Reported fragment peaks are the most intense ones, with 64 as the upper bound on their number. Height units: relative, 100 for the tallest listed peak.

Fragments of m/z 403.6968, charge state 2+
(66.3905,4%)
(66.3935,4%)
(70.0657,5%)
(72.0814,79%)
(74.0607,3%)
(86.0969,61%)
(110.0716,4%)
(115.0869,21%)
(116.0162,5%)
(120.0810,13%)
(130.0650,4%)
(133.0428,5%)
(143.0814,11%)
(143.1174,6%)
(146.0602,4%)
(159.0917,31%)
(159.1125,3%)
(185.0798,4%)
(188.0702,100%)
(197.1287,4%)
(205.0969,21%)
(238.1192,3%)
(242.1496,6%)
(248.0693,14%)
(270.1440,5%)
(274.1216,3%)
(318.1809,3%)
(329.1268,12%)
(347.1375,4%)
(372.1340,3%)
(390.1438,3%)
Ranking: unassigned

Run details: The protein sample was treated with trypsin for digestion. Instrument | Q Exactive Plus.